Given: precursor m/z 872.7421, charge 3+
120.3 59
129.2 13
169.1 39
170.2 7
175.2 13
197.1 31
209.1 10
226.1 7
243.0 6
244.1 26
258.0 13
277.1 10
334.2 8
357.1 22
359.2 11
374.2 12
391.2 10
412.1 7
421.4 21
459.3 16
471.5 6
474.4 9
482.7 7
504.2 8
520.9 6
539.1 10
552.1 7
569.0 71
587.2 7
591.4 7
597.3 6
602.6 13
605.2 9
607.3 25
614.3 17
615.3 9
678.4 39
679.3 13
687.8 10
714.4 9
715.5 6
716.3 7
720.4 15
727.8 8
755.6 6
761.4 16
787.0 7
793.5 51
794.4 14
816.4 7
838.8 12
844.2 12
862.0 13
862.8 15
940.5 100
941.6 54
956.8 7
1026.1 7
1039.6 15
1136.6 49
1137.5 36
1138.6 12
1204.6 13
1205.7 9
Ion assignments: 175.2 = y1 +R, 421.4 = y3 +FV, 607.3 = y5 +AD, 678.4 = y6 +A, 793.5 = y7 +D, 940.5 = y8 +F, 1039.6 = y9 +V, 1136.6 = y10 +P, 569.0 = y10++, 129.2 = b2 +AG, 614.3 = b6, 761.4 = b7 +F, 1204.6 = b11, 597.3 = b6-NH3, 120.3 = imm(F), 615.3 = b6 13C, 679.3 = y6 13C, 794.4 = y7 13C, 941.6 = y8 13C, 1137.5 = y10 13C, 1205.7 = b11 13C
Potential peptides:
* AGEPMQFTVNEFEPVFDAADFVR: 0.99
Mods: none | Chemical formula: C119H170N28O37S | Intensity explained: 58% | Protein: Amidinotransferase (gatm, A0A1S1P0T0) | Location: 211-233 | Organism: Methylorubrum extorquens | Order taken from the database: A1-G2, E3-Q6, T8-E11, F12-E13, A19-D20, F21-V22

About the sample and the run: Organism(s): Methylorubrum extorquens PA1. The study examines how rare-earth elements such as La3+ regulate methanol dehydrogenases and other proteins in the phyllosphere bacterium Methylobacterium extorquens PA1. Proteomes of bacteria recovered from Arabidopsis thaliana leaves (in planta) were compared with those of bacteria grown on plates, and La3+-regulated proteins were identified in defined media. Recorded for this sample: strain: PA1; material: bacterial cells. Digest: trypsin. The instrument in this experiment was Orbitrap Fusion; ions were fragmented by HCD. Fragments were measured at unit resolution, so match them within 0.5 m/z.